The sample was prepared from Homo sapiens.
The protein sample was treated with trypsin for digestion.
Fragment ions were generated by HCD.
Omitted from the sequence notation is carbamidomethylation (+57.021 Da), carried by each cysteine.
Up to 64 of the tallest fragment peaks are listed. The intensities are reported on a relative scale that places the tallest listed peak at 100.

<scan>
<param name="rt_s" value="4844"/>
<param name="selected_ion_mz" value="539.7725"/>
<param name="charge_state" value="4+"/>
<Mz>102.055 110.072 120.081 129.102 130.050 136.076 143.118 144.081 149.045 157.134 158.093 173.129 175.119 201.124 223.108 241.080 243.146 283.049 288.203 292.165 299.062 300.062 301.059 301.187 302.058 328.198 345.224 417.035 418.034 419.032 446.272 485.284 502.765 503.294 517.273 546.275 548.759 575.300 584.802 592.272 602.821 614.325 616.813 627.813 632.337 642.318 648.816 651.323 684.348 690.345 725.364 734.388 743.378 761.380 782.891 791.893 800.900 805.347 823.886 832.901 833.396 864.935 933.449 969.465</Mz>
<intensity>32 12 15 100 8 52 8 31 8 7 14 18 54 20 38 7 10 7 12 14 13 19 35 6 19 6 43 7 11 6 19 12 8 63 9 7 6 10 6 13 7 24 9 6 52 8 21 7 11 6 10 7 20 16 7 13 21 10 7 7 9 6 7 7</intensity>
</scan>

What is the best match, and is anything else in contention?
* ISYKDALDRSM[+15.9949]VEEGTGLR, high

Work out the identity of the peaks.
immonium E (102.055) | immonium Y (136.076) | y1-17 (158.093) | a2 (173.129) | y1 (175.119) | b2 (201.124) | y5-18^2+ (243.146) | y2 (288.203) | internal-YK (292.165) | y3-17 (328.198) | y3 (345.224) | y4 (446.272) | y5-18 (485.284) | y5 (503.294) | b10^2+ (575.300) | y6-18 (614.325) | y6 (632.337) | b11^2+ (648.816) | y7 (761.380) | y15-64^2+ (800.900) | y15^2+ (832.901) | y15^2+ isotope (833.396) | y17-18^2+ (969.465)

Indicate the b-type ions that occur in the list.
b2, b10 and b11.

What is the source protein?
Plectin (PLEC, Q15149), residues 4581 to 4599.

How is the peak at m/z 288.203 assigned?
You are looking at y2 at m/z 288.203, which corresponds to the last 2 residues (LR), charge 1+.